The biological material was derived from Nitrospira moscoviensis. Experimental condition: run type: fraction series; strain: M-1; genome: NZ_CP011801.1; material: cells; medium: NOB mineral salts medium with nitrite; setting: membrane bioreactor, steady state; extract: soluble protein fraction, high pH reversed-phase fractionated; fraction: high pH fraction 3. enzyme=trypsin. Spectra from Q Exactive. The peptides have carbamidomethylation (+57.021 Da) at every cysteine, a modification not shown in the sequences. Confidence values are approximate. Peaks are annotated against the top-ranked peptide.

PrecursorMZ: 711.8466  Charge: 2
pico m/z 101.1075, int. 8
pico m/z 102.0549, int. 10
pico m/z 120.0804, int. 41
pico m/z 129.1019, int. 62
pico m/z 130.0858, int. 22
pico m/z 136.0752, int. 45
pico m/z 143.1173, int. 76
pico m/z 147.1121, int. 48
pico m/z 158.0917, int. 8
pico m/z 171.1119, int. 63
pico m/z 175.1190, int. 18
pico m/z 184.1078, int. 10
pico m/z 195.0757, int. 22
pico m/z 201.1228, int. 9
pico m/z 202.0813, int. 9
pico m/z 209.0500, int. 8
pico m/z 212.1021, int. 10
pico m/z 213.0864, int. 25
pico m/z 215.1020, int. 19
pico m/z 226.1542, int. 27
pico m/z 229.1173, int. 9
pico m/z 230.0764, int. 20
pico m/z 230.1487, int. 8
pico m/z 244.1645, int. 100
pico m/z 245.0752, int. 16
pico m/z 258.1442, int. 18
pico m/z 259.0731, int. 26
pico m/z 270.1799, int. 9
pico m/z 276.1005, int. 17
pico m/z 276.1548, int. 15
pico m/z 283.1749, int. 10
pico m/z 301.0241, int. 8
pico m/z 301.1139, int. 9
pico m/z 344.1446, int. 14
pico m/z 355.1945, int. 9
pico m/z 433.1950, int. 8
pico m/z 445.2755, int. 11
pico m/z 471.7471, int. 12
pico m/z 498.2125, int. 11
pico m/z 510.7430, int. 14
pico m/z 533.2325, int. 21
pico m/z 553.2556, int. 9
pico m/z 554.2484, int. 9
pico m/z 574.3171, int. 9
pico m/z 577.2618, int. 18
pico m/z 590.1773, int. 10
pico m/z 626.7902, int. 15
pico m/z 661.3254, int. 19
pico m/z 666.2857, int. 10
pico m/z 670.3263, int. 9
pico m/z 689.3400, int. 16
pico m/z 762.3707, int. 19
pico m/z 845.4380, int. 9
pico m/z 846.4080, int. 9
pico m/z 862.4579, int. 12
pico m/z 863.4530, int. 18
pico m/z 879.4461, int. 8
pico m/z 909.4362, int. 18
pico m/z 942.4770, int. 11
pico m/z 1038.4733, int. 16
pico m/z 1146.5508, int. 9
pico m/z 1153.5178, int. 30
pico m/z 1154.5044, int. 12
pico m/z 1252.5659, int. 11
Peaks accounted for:
147.1121  y1 +K
244.1645  y2 +P
533.2325  y4 +CE
909.4362  y7 +FTK
1038.4733  y8 +E
1153.5178  y9 +D
577.2618  y9 2+
1252.5659  y10 +V
626.7902  y10 2+
171.1119  b2 +GL
270.1799  b3 +V
661.3254  b6 +DEF
762.3707  b7 +T
129.1019  y1-H2O
130.0858  y1-NH3
226.1542  y2-H2O
355.1945  y3-H2O
510.7430  y8-H2O 2+
143.1173  a2
215.1020  int VD
230.1487  int TK
245.0752  int DE
344.1446  int VDE
101.1075  Imm-K
102.0549  Imm-E
120.0804  Imm-F
Peptide: GLVDEFTKCEPK (confidence 99%)
Theoretical neutral mass: 1421.6861 Da; Matched intensity: 59%; Cleavages seen: 9 of 11; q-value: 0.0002; Protein: Putative Ferredoxin-NADP(+) reductase (NITMOv2_2087, A0A0K2GCC5); Species: Nitrospira moscoviensis